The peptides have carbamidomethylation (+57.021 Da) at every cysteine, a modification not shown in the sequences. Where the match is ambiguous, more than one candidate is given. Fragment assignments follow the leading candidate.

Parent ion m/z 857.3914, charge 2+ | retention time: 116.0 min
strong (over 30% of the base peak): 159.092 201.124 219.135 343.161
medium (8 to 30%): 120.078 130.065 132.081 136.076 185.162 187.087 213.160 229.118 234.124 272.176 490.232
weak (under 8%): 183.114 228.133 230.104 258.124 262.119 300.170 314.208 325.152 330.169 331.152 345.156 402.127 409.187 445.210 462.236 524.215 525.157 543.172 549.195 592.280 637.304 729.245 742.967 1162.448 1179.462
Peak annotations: 159.092: Imm-W; 201.124: a2; 213.160: int. IV; 219.135: y2; 228.133: int. LN; 229.118: b2; 234.124: int. NF-CO; 258.124: int. AW; 262.119: int. NF; 272.176: int. WI-CO; 300.170: int. WI; 314.208: y3-H2O; 325.152: b3-H2O; 343.161: b3; 345.156: int. SAW; 402.127: int. NDGD; 409.187: int. NFF; 462.236: a4; 490.232: b4; 524.215: int. FFND; 637.304: b5; 1179.462: b11-NH3
Best hit: DLNFFNDGDSAWIVT - 85%
Mods: none; Elemental formula: C78H108N18O26; Error: +0.0 ppm; Explained intensity: 72%; Backbone bonds with an ion: 5 of 14; Protein match: F5/8 type C domain-containing protein (CKM354_000090500, A0A9P3CBS3); Residues: 245-259; Neutral mass: 1712.768 Da; Cleavage: one end was not made by the enzyme

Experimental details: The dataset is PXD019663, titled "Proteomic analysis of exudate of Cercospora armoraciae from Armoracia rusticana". organism=Cercospora armoraciae. This study characterises the proteins in droplet exudate produced by the horseradish leaf spot pathogen Cercospora armoraciae grown on potato dextrose agar, to explore the exudate's possible role in virulence. A single pooled exudate sample was analysed by shotgun proteomics, with no comparison groups. Recorded for this sample: material: hyphal exudate droplets; medium: potato dextrose agar; time: 20 days growth. The proteins had been digested by trypsin. Data were collected on Orbitrap Fusion Lumos.